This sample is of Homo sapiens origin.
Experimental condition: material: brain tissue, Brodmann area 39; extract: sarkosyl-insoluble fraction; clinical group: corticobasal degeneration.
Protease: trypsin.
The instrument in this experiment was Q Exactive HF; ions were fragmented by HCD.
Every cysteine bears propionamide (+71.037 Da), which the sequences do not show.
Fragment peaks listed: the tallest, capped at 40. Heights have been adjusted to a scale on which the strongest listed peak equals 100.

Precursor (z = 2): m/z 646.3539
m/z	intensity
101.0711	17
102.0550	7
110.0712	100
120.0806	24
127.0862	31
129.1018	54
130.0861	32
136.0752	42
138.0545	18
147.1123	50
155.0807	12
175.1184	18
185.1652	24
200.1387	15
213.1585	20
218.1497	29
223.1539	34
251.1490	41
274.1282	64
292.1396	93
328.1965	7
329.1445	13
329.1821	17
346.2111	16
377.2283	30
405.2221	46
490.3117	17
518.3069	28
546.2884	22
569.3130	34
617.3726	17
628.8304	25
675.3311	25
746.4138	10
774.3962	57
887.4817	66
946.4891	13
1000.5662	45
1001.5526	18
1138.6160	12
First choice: GPHLLVEAEQAK (99%)
PTMs: none
Elemental formula: C57H94N16O18
Calculated mass: 1290.6932 Da
Share of listed intensity explained: 87%
Cleavages seen: 9 of 11
Protein's organism: Homo sapiens
Peptide ends: one end was not made by the enzyme
Order not shown by the fragments: G1-P2, A8-E9
Identified fragments:
101.0711	17	imm Q
102.0550	7	imm E
110.0712	100	imm H
120.0806	24	n/a
127.0862	31	a2
129.1018	54	y1-H2O
130.0861	32	y1-NH3
136.0752	42	n/a
138.0545	18	n/a
147.1123	50	y1
155.0807	12	b2
175.1184	18	n/a
185.1652	24	internal LV-CO
200.1387	15	y2-H2O
213.1585	20	internal LV
218.1497	29	y2
223.1539	34	internal HL-CO
251.1490	41	internal HL
274.1282	64	b3-H2O
292.1396	93	b3
328.1965	7	y3-H2O
329.1445	13	internal AEQ
329.1821	17	y3-NH3
346.2111	16	y3
377.2283	30	a4
405.2221	46	b4
490.3117	17	a5
518.3069	28	b5
546.2884	22	y5
569.3130	34	y10²⁺
617.3726	17	b6
628.8304	25	n/a
675.3311	25	y6
746.4138	10	b7
774.3962	57	y7
887.4817	66	y8
946.4891	13	b9
1000.5662	45	y9
1001.5526	18	n/a
1138.6160	12	n/a